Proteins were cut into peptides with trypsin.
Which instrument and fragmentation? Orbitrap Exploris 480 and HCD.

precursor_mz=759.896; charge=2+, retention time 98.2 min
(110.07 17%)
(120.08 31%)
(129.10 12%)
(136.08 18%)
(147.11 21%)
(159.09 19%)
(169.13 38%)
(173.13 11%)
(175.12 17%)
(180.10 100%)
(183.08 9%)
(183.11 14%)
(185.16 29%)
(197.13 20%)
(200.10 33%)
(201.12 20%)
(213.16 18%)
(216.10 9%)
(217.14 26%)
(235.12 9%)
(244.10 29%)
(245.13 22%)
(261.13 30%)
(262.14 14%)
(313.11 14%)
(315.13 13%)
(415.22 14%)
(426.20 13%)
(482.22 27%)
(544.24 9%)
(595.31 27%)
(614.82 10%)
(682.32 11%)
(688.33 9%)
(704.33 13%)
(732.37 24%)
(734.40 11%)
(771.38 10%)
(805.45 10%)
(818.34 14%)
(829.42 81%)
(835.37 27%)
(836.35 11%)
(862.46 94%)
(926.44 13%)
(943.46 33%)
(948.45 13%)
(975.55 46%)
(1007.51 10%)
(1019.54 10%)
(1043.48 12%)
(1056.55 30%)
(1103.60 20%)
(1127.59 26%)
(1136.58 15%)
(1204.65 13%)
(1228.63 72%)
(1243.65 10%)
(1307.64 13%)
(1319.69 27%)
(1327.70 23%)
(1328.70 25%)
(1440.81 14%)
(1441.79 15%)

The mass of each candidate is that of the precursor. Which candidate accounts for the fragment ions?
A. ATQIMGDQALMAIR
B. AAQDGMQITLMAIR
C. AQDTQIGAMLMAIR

C = AQDTQIGAMLMAIR. Matched b and y ions stand at 1 for A, 1 for B and 9 for C.

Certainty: high
Marked peaks: 175.12 y(1); 805.45 y(7); 862.46 y(8); 975.55 y(9); 1103.60 y(10); 1204.65 y(11); 1319.69 y(12); 200.10 b(2); 315.13 b(3); 183.08 b(2)-NH3
Likely also present: LM[Oxidation]NESLMLVTALNPHIGYDK, charge 3, m/z 759.06; its peaks: 147.11 y(1); 261.13 b(2); 262.14 y(2); 482.22 y(4); 595.31 y(5); 704.33 b(6); 732.37 y(6); 829.42 y(7); 835.37 b(7); 943.46 y(8); 948.45 b(8); 1056.55 y(9); 1127.59 y(10); 1228.63 y(11); 1327.70 y(12)